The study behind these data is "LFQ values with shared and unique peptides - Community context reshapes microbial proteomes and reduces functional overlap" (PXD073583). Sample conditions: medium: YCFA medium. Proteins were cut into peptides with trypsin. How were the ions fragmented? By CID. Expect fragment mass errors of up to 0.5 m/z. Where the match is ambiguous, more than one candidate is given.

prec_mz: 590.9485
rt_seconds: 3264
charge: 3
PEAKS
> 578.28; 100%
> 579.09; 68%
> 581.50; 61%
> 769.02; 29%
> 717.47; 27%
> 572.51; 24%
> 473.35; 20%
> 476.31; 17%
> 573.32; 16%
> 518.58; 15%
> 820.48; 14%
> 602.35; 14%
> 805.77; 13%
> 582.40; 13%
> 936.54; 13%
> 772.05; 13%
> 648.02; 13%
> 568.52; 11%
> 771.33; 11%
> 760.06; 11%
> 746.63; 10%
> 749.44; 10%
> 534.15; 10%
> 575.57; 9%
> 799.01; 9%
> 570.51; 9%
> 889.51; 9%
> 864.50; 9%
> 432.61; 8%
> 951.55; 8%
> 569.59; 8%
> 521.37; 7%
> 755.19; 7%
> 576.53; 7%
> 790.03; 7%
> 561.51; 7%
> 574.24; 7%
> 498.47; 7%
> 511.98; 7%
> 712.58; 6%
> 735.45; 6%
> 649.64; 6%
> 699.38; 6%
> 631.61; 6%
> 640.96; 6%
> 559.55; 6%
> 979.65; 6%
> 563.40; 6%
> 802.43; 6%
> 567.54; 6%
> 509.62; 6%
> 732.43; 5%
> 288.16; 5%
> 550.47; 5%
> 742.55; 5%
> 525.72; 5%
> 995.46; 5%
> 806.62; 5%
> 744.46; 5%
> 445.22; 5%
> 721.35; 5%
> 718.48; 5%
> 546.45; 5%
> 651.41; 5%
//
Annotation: 473.35 (y4), 602.35 (y5), 717.47 (y6), 864.50 (y7), 951.55 (y8), 476.31 (y8^2+), 511.98 (y9^2+), 568.52 (y10^2+), 769.02 (y14^2+), 521.37 (b5), 749.44 (b7), 820.48 (b8), 742.55 (b14^2+), 799.01 (b15^2+), 699.38 (y6-H2O), 760.06 (y14-H2O^2+), 732.43 (b7-NH3), 802.43 (b8-H2O), 889.51 (b9-H2O)
Putative peptide: AYTNADLASFDEGQLR (99%)
Modifications: none
Formula: C76H115N21O28
Calculated mass: 1769.8220 Da
Precursor error: +0.9 ppm
Matched intensity: 28%
Cleavages seen: 11 of 15
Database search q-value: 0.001
From protein: Putative peptidoglycan binding domain-containing protein (SAMN02745229_00918, A0A1M5W6M1)
Protein positions: 110-125
Protein's organism: Butyrivibrio fibrisolvens
Neutral mass: 1769.824 Da
Residues the ladder does not order: A1-Y2, T3-A5, G13-Q14